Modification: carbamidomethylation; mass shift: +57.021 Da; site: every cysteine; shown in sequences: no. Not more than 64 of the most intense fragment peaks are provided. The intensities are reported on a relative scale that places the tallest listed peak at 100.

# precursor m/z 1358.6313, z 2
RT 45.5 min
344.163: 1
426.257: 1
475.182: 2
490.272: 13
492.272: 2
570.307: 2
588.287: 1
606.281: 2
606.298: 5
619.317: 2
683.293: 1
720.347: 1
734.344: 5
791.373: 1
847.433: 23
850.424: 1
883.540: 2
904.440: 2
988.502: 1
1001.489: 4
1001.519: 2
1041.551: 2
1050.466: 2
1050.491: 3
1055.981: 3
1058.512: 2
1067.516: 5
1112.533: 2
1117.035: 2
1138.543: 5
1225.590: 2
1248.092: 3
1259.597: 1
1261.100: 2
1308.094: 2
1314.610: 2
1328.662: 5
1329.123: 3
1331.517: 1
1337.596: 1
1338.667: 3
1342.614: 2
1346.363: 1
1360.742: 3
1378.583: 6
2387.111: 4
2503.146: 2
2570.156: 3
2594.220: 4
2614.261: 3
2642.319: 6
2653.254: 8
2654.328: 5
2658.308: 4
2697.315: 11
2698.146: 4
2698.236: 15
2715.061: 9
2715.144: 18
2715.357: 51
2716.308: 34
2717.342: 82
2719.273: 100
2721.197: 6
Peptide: SQNYLQIGYASICCGPPSTEPVM[+15.9949]K - high
Chemical formula: C116H182N30O39S3
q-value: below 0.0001
Stretches of unproven order: S1-N3, P16-S18, P21-M23
Marked peaks: 490.272 = y4, 619.317 = y5, 720.347 = y6, 1001.489 = y9, 1058.512 = y10, 1378.583 = y12, 1055.981 = y19^2, 1112.533 = y20^2, 2387.111 = y21, 606.281 = b5, 734.344 = b6, 847.433 = b7, 904.440 = b8, 1067.516 = b9, 1138.543 = b10, 1225.590 = b11, 1338.667 = b12, 2570.156 = b23, 588.287 = b5-H2O, 1050.491 = b9-NH3

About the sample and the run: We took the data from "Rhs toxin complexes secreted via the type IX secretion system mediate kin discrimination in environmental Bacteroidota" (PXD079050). The sample was prepared from Chryseobacterium nematophagum. The sample: material: culture supernatant (secreted proteins); time: overnight culture; extract: TCA precipitation. Enzyme: trypsin. MS used: timsTOF HT.